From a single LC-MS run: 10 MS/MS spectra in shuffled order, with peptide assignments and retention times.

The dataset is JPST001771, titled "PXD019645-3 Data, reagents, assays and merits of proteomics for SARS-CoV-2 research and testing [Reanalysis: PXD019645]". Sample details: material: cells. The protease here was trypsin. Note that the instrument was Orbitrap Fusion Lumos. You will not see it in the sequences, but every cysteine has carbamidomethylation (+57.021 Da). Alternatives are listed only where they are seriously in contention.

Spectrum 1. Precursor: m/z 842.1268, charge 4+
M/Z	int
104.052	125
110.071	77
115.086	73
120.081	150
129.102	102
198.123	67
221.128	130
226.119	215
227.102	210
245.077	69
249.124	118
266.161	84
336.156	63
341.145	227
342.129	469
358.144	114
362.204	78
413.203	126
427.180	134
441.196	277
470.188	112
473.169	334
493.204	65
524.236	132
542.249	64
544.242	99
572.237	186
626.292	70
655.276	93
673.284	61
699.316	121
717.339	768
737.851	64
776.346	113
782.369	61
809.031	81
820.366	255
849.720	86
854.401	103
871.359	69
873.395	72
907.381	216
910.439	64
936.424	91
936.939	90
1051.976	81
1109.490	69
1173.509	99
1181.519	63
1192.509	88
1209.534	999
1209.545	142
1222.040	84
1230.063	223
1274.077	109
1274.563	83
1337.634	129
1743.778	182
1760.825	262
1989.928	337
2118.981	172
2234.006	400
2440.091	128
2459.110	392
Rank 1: MPEDVTFSPQDETQTANHKPEEHPEENTK (very strong)
Peaks accounted for: 104.052 imm(M) | 110.071 imm(H) | 120.081 imm(F) | 129.102 y1-H2O | 198.123 internal PQ-CO | 221.128 internal TF-CO | 226.119 internal PQ | 227.102 internal PE | 245.077 internal ED | 249.124 internal TF | 266.161 internal HK | 336.156 internal TFS | 341.145 internal PQD | 342.129 internal PED | 358.144 b3 | 362.204 y3 | 441.196 internal PEDV | 470.188 internal PQDE | 473.169 b4 | 493.204 internal PEEH | 542.249 internal PEDVT | 544.242 a5 | 572.237 b5 | 655.276 b6-H2O | 673.284 b6 | 717.339 y6 | 737.851 y12²⁺ | 820.366 b7 | 854.401 y7 | 907.381 b8 | 936.424 y16-NH3²⁺ | 1181.519 y20²⁺ | 1192.509 y10-NH3 | 1209.534 y10 | 1230.063 y21²⁺ | 1337.634 y11 | 1743.778 y15-NH3 | 1760.825 y15 | 1989.928 y17 | 2118.981 y18 | 2234.006 y19 | 2459.110 y21
RT (min): 6.4

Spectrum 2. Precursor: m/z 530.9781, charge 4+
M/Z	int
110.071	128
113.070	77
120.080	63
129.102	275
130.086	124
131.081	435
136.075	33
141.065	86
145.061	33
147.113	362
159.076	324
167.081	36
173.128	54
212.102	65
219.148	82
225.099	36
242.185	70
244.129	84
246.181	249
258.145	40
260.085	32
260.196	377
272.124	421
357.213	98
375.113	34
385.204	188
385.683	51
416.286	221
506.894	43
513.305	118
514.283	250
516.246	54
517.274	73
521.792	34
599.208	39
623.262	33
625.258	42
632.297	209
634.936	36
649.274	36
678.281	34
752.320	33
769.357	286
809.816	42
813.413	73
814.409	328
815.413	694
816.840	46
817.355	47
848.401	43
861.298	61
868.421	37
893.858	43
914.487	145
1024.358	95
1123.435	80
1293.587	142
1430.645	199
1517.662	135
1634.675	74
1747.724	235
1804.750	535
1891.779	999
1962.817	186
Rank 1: ASASGDDSHFDYVHDQNQK (very strong)
Peaks accounted for: 110.071 imm(H) | 120.080 imm(F) | 129.102 y1-H2O | 130.086 y1-NH3 | 131.081 a2 | 136.075 imm(Y) | 141.065 b2-H2O | 145.061 internal SG | 147.113 y1 | 159.076 b2 | 212.102 b3-H2O | 225.099 internal SH | 258.145 y2-NH3 | 260.085 internal SGD | 375.113 internal SGDD | 516.246 y8²⁺ | 517.274 y4 | 632.297 y5 | 752.320 y6-NH3 | 769.357 y6 | 868.421 y7 | 1293.587 y10 | 1430.645 y11 | 1517.662 y12 | 1747.724 y14 | 1804.750 y15 | 1891.779 y16 | 1962.817 y17
RT (min): 4.5

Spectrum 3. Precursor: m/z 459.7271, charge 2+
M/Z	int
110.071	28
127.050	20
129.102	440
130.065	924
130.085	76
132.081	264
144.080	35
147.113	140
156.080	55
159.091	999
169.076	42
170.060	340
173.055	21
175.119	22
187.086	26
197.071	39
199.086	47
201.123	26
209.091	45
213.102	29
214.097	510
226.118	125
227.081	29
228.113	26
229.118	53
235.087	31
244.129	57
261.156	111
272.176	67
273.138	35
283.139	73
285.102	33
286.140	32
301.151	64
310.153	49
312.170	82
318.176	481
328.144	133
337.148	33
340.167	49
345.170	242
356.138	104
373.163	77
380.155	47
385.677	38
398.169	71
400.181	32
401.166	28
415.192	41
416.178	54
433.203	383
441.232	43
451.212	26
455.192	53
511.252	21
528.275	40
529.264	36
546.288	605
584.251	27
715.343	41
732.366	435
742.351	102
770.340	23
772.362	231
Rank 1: WWLDGNK (very strong)
Peaks accounted for: 129.102 y1-H2O | 130.085 y1-NH3 | 147.113 y1 | 159.091 imm(W) | 173.055 internal DG | 201.123 internal LD-CO | 229.118 internal LD | 244.129 y2-NH3 | 261.156 y2 | 286.140 internal LDG | 301.151 y3-NH3 | 318.176 y3 | 345.170 a2 | 373.163 b2 | 400.181 internal LDGN | 415.192 y4-H2O | 416.178 y4-NH3 | 433.203 y4 | 451.212 parent-NH3²⁺ | 528.275 y5-H2O | 529.264 y5-NH3 | 546.288 y5 | 715.343 y6-NH3 | 732.366 y6
RT (min): 10.7

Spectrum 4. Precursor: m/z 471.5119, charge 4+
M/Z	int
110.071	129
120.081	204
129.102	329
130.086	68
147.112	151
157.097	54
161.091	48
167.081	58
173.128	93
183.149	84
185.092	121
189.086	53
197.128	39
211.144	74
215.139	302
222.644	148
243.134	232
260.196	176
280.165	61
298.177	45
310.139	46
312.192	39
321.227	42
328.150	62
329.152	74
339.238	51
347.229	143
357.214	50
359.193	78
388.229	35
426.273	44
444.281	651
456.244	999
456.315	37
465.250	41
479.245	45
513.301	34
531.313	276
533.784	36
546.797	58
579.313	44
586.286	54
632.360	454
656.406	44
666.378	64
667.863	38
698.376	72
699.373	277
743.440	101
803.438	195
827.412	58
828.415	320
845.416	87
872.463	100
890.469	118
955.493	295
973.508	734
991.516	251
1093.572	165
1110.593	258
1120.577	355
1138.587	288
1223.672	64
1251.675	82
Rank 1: KPITPEHSTFITSPSLK (very strong)
Peaks accounted for: 110.071 imm(H) | 120.081 imm(F) | 129.102 y1-H2O | 130.086 y1-NH3 | 147.112 y1 | 157.097 internal SP-CO | 161.091 internal ST-CO | 167.081 internal SP-H2O | 183.149 internal PI-CO | 185.092 internal SP | 189.086 internal ST | 197.128 internal IT-H2O | 211.144 internal PI | 215.139 internal IT | 222.644 y4²⁺ | 260.196 y2 | 280.165 internal PSL-H2O | 298.177 internal PSL | 310.139 internal TPE-H2O | 312.192 internal PIT | 321.227 b3-H2O | 328.150 internal TPE | 339.238 b3 | 347.229 y3 | 426.273 y4-H2O | 444.281 y4 | 513.301 y5-H2O | 531.313 y5 | 632.360 y6 | 666.378 b6 | 667.863 b12-H2O²⁺ | 803.438 b7 | 872.463 b8-H2O | 890.469 b8 | 973.508 b9-H2O | 991.516 b9 | 1110.593 a10 | 1120.577 b10-H2O | 1138.587 b10 | 1223.672 a11 | 1251.675 b11
RT (min): 7.4

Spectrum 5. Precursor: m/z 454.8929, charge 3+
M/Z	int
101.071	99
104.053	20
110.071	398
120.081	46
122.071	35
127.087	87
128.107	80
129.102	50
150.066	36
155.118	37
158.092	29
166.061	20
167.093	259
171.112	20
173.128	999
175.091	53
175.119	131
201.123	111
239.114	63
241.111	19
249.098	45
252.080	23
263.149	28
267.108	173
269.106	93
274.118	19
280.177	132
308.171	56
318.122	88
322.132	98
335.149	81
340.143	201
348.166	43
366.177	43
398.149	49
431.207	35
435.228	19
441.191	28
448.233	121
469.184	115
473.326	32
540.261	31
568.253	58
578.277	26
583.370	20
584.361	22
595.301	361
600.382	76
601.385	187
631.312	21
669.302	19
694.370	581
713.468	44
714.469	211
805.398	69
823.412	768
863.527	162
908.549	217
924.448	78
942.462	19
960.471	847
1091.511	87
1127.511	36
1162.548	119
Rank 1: TVAMHEVFLCR (very strong)
Peaks accounted for: 104.053 imm(M) | 110.071 imm(H) | 120.081 imm(F) | 158.092 y1-NH3 | 171.112 internal VA | 173.128 a2 | 175.119 y1 | 201.123 b2 | 239.114 internal HE-CO | 241.111 internal MH-CO | 249.098 internal HE-H2O | 267.108 internal HE | 269.106 internal MH | 318.122 y2-NH3 | 335.149 y2 | 340.143 internal AMH | 348.166 internal HEV-H2O | 366.177 internal HEV | 398.149 internal MHE | 431.207 y3-NH3 | 448.233 y3 | 469.184 internal AMHE | 540.261 b5 | 578.277 y4-NH3 | 595.301 y4 | 631.312 y10²⁺ | 669.302 b6 | 694.370 y5 | 805.398 y6-H2O | 823.412 y6 | 942.462 y7-H2O | 960.471 y7 | 1091.511 y8 | 1162.548 y9
RT (min): 8.2

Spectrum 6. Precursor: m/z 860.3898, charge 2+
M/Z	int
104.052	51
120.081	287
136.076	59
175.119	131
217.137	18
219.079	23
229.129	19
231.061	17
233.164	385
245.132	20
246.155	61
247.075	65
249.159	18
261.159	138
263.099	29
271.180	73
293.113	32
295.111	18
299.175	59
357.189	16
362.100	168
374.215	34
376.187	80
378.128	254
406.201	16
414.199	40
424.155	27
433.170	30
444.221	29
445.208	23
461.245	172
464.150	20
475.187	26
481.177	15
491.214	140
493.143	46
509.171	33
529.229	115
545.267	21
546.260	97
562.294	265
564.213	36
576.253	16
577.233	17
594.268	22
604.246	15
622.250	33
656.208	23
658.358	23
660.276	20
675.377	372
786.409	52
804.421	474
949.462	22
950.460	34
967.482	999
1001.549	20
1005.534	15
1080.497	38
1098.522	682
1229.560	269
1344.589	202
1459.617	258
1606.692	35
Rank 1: LFDDMMYELTSQAR (very strong)
Peaks accounted for: 104.052 imm(M) | 120.081 imm(F) | 136.076 imm(Y) | 175.119 y1 | 219.079 internal DM-CO | 229.129 y2-NH3 | 231.061 internal DD | 233.164 a2 | 246.155 y2 | 247.075 internal DM | 261.159 b2 | 293.113 internal YE | 295.111 internal MY | 357.189 y3-NH3 | 362.100 internal DDM | 374.215 y3 | 376.187 b3 | 378.128 internal FDD | 424.155 internal MYE | 444.221 y4-NH3 | 461.245 y4 | 491.214 b4 | 493.143 internal DDMM | 509.171 internal FDDM | 545.267 y5-NH3 | 562.294 y5 | 604.246 b5-H2O | 622.250 b5 | 675.377 y6 | 786.409 y7-H2O | 804.421 y7 | 950.460 y8-NH3 | 967.482 y8 | 1098.522 y9 | 1229.560 y10 | 1344.589 y11 | 1459.617 y12 | 1606.692 y13
RT (min): 15.5

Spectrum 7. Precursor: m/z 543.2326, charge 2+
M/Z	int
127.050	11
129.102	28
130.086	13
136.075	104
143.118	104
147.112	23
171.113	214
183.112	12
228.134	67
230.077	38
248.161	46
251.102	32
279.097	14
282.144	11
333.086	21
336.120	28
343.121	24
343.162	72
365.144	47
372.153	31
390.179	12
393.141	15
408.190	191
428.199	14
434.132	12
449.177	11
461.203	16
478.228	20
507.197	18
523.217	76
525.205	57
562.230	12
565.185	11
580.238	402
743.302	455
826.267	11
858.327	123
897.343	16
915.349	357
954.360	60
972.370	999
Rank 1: LGGDYGDCTK (very strong)
Peaks accounted for: 129.102 y1-H2O | 130.086 y1-NH3 | 136.075 imm(Y) | 143.118 a2 | 147.112 y1 | 171.113 b2 | 228.134 b3 | 230.077 internal GGD | 248.161 y2 | 251.102 internal DY-CO | 279.097 internal DY | 333.086 internal GDC | 336.120 internal GDY | 343.162 b4 | 372.153 y6²⁺ | 390.179 y3-H2O | 393.141 internal GGDY | 408.190 y3 | 434.132 internal GDCT | 449.177 y8-H2O²⁺ | 523.217 y4 | 562.230 y5-H2O | 580.238 y5 | 743.302 y6 | 858.327 y7 | 897.343 y8-H2O | 915.349 y8 | 954.360 y9-H2O | 972.370 y9
RT (min): 4.2

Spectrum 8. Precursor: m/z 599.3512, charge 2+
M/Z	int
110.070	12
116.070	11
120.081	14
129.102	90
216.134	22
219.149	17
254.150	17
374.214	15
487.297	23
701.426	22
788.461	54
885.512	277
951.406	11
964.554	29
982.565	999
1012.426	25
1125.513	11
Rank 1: SKPPSTLLAAGR (very strong)
Peaks accounted for: 216.134 b2 | 374.214 y4 | 487.297 y5 | 701.426 y7 | 788.461 y8 | 885.512 y9 | 964.554 y10-H2O | 982.565 y10
RT (min): 5.5

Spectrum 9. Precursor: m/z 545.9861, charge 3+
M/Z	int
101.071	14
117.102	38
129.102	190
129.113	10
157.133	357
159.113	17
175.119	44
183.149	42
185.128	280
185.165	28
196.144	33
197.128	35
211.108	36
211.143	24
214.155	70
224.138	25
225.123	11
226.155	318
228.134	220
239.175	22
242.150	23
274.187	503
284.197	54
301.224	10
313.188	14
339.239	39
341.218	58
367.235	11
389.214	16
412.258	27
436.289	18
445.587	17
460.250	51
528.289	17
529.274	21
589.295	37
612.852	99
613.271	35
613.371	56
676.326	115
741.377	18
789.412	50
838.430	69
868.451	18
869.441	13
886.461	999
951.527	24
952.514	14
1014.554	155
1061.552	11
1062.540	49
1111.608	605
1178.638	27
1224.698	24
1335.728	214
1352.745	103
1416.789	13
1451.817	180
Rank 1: ALVQLPKPLSEADVR (very strong)
Peaks accounted for: 101.071 imm(Q) | 129.113 imm(R) | 157.133 a2 | 175.119 y1 | 183.149 internal LP-CO | 185.128 b2 | 211.143 internal LP | 214.155 internal QL-CO | 226.155 internal PK | 228.134 internal VQ | 242.150 internal QL | 274.187 y2 | 284.197 b3 | 339.239 internal LPK | 341.218 internal LVQ | 367.235 b7-NH3²⁺ | 389.214 y3 | 412.258 b4 | 436.289 internal LPKP | 460.250 y4 | 589.295 y5 | 612.852 y11²⁺ | 676.326 y6 | 789.412 y7 | 868.451 y8-H2O | 869.441 y8-NH3 | 886.461 y8 | 1014.554 y9 | 1111.608 y10 | 1224.698 y11 | 1335.728 y12-NH3 | 1352.745 y12 | 1451.817 y13
RT (min): 10.8

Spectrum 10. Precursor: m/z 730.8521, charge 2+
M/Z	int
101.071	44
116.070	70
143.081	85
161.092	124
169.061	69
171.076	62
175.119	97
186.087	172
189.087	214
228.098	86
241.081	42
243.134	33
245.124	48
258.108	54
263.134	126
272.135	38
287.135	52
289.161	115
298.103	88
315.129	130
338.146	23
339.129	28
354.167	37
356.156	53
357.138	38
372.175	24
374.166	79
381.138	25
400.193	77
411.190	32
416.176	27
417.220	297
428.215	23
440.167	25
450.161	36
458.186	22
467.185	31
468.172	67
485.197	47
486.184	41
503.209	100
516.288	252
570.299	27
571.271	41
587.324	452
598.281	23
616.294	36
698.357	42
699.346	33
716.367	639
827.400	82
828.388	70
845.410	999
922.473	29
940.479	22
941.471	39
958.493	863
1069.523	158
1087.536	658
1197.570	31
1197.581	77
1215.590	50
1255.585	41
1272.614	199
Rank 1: STGQELEEAVQNR (very strong)
Peaks accounted for: 101.071 imm(Q) | 161.092 a2 | 171.076 b2-H2O | 175.119 y1 | 186.087 internal GQ | 189.087 b2 | 228.098 b3-H2O | 243.134 internal EL | 258.108 internal QE | 272.135 y2-NH3 | 287.135 internal TGQ | 289.161 y2 | 315.129 internal GQE | 354.167 internal ELE-H2O | 356.156 b4-H2O | 357.138 b4-NH3 | 372.175 internal ELE | 374.166 b4 | 400.193 y3-NH3 | 416.176 internal TGQE | 417.220 y3 | 428.215 internal GQEL | 485.197 b5-H2O | 486.184 b5-NH3 | 503.209 b5 | 516.288 y4 | 570.299 y5-NH3 | 587.324 y5 | 598.281 b6-H2O | 616.294 b6 | 698.357 y6-H2O | 699.346 y6-NH3 | 716.367 y6 | 827.400 y7-H2O | 828.388 y7-NH3 | 845.410 y7 | 940.479 y8-H2O | 941.471 y8-NH3 | 958.493 y8 | 1069.523 y9-H2O | 1087.536 y9 | 1197.581 y10-H2O | 1215.590 y10 | 1255.585 y11-NH3 | 1272.614 y11
RT (min): 7.5